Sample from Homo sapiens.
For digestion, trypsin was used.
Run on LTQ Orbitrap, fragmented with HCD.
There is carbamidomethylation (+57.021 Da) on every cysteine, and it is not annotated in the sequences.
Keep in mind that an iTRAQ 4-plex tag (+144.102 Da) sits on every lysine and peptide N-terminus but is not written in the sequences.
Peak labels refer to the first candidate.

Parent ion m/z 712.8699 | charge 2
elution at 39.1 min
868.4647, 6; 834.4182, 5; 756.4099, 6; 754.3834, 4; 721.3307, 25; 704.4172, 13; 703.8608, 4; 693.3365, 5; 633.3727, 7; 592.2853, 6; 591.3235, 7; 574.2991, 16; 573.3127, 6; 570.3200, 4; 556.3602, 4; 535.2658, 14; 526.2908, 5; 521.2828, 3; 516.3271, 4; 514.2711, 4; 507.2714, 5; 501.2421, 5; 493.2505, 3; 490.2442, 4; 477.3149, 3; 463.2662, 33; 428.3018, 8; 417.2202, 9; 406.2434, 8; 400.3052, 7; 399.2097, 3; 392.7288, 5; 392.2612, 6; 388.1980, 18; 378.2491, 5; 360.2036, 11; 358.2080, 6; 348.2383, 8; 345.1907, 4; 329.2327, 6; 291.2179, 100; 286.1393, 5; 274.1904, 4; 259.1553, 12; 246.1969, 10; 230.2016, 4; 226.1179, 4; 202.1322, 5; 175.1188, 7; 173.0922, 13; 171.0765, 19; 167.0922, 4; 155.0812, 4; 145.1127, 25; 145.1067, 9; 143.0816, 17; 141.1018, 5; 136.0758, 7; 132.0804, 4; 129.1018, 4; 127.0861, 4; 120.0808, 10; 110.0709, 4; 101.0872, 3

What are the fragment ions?
291.22 (y1) | 463.27 (y3) | 721.33 (b5) | 388.20 (b2) | 574.30 (y4-NH3) | 535.27 (b3) | 704.42 (y5) | 259.16 (b1) | 360.20 (a2) | 120.08 (F immonium) | 406.24 (y2) | 591.32 (y4) | 592.29 (b4) | 573.31 (y4-H2O) | 507.27 (a3) | 834.42 (b6) | 693.34 (a5) | 703.86 (precursor-H2O²⁺) | 274.19 (y1-NH3)

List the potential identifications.
NEFGEIQGDK, very strong, 99%

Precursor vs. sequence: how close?
The error is +4.6 ppm, given a calculated m/z of 712.8666.

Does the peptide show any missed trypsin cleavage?
No, none.

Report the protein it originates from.
Protein-glutamine gamma-glutamyltransferase 2 (TGM2, P21980), residues 318 to 327.

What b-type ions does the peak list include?
b1, b2, b3, b4, b5 and b6.